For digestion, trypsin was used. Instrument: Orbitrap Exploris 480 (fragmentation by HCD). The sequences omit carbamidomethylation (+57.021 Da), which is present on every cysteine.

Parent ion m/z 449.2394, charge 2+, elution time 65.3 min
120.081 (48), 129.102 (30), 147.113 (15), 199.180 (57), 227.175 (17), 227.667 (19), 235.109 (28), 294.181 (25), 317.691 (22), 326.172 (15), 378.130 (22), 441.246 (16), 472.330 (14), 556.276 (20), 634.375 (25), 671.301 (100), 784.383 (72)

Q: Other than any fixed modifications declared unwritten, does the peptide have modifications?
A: None to report.

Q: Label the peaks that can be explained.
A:
mz,ion
147.11,y1
294.18,y2
441.25,y3
556.28,y4
671.30,y5
784.38,y6
227.18,b2
129.10,y1-H2O
199.18,a2
378.13,DDF internal
120.08,immonium F

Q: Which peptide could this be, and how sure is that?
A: LLDDFFK
Probability: 99%

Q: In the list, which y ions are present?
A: y1, y2, y3, y4, y5 and y6.